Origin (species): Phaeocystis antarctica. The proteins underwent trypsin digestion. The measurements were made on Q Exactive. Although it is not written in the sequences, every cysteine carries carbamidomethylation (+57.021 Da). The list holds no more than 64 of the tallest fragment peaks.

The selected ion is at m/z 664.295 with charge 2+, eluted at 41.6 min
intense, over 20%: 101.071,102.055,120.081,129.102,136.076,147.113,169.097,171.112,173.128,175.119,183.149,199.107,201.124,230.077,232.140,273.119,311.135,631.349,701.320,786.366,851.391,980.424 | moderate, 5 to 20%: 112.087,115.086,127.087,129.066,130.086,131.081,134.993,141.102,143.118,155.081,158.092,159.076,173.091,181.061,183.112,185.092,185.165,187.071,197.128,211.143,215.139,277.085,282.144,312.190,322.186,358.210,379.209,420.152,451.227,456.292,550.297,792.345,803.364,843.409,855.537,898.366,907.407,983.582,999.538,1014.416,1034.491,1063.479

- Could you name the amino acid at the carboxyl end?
  Arginine, symbol R.

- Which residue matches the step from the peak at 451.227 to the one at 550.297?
  The gap comes to 99.070. The residue that fits is valine (V), residue mass 99.068.

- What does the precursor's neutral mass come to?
  The calculation (m/z − 1.00728) × 2 returns 1326.575 Da.

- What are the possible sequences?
  SLM[Oxidation]EGEDVEFR
Chance of being right: 0.99

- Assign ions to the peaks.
  y1 at 175.12, y2 at 322.19, y3 at 451.23, y4 at 550.30, y7 at 851.39, y8 at 980.42, b2 at 201.12, y1-NH3 at 158.09, b2-H2O at 183.11, a2 at 173.13, immonium E at 102.06, immonium R-NH3 at 112.09, immonium F at 120.08

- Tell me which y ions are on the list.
  y1, y2, y3, y4, y7 and y8.

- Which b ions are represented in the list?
  b2.